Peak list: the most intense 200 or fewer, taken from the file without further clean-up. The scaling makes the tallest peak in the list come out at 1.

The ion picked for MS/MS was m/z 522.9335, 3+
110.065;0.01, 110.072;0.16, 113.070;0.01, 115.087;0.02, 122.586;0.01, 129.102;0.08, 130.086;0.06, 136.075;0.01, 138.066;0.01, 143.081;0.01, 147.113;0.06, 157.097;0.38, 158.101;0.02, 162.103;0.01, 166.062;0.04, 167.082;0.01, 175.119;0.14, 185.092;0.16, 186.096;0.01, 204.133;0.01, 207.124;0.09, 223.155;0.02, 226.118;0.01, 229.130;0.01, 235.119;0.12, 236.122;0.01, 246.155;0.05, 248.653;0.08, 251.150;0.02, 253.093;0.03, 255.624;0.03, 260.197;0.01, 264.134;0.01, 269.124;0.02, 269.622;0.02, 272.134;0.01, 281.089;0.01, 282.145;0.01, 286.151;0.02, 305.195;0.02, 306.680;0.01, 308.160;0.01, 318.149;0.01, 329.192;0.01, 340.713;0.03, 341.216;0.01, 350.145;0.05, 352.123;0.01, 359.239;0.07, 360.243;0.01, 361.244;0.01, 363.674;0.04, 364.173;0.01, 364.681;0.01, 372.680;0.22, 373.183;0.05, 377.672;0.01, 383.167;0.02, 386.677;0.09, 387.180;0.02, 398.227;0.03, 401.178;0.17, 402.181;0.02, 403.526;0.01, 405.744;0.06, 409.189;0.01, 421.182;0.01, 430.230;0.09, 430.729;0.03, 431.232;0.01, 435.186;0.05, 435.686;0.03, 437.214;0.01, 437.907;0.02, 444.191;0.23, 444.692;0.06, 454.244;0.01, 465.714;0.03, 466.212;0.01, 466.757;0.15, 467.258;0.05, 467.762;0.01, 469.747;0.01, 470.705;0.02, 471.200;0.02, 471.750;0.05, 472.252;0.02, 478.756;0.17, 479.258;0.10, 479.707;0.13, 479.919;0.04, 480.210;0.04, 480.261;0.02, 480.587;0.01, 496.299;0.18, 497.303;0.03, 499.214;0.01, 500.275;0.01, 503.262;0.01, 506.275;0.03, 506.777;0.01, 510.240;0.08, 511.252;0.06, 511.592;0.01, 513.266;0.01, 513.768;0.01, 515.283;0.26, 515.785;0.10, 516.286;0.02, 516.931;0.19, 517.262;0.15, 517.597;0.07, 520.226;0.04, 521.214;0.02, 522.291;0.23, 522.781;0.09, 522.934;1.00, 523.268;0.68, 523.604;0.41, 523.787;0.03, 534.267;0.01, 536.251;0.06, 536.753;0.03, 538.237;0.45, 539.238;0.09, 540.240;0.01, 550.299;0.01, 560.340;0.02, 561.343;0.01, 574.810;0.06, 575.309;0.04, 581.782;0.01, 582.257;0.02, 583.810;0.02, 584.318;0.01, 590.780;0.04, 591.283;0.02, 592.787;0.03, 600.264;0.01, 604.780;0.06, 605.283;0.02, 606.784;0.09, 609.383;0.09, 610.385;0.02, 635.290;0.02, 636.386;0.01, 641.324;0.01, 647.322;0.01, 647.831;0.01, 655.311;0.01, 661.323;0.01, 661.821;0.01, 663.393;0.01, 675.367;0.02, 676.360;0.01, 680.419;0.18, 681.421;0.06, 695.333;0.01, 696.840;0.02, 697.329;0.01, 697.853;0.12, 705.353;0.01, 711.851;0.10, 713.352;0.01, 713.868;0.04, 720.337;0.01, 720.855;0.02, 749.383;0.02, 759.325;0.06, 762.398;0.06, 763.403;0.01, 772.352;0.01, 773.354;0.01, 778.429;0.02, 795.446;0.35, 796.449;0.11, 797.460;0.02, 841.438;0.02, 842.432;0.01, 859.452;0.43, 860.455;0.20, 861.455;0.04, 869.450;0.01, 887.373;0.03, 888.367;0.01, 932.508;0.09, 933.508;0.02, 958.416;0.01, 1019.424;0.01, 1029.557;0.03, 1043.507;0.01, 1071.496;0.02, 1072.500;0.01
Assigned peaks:
ion	m/z
y1	175.119
y2	246.155
y3	359.239
y4	496.299
y4^2	248.653
y5	609.383
y5^2	305.195
y6	680.419
y6^2	340.713
y7	795.446
y7^2	398.227
y8	932.508
y8^2	466.757
y9	1029.557
y9^2	515.283
y10^2	583.810
y11^2	641.324
y12^3	479.919
b2	286.151
b3	401.178
b4	538.237
b4^2	269.622
b5	635.290
b5^2	318.149
b6	772.352
b6^2	386.677
b7	887.373
b7^2	444.191
b8	958.416
b8^2	479.707
b9	1071.496
b9^2	536.251
b10^2	604.780
b11^2	661.323
b12^2	696.840
y2-17	229.130
y6-17	663.393
y9-18^2	506.275
y10-18^2	574.810
b2-17	269.124
b3-18	383.167
b4-18	520.226
b4-17	521.214
b6-18^2	377.672
b7-18^2	435.186
b8-18^2	470.705
b8-17^2	471.200
a4	510.240
a9	1043.507
prec-18^3	516.931
prec^3	522.934
internal-HP-28	207.124
internal-LH-28	223.155
internal-HP	235.119
internal-LH	251.150
internal-DH	253.093
internal-RD	272.134
internal-DHP	350.145
internal-PHDA	421.182
internal-HDAL	437.214
internal-PHDAL	534.267
imm(H)	110.072
internal-HP isotope	236.122
y6^2 isotope	341.216
y3 isotope	360.243
b6^2 isotope	387.180
b3 isotope	402.181
b7-18^2 isotope	435.686
b7^2 isotope	444.692
y8^2 isotope	467.258
y8^2 2nd isotope	467.762
b8^2 isotope	480.210
y4 isotope	497.303
y9-18^2 isotope	506.777
y9^2 isotope	515.785
y9^2 2nd isotope	516.286
prec-18^3 isotope	517.262
prec-18^3 2nd isotope	517.597
prec^3 isotope	523.268
prec^3 2nd isotope	523.604
b9^2 isotope	536.753
b4 isotope	539.238
b4 2nd isotope	540.240
y10-18^2 isotope	575.309
b10^2 isotope	605.283
y5 isotope	610.385
b11^2 isotope	661.821
y6 isotope	681.421
b6 isotope	773.354
y7 isotope	796.449
y8 isotope	933.508
b9 isotope	1072.500
Potential peptides: {"ERDHPHDALHLAR": "firm, 99%"}
Molecular formula: C66H103N25O20
Theoretical neutral mass: 1565.7811 Da
Bond coverage: 12 of 12
Residues the ladder does not order: none

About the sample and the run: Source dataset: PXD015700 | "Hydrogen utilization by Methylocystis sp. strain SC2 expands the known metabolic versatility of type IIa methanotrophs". Species: Methylocystis hydrogenophila. Recorded for this sample: strain: SC2; material: cells. The digestion used trypsin. The experiment used Q Exactive as its mass spectrometer.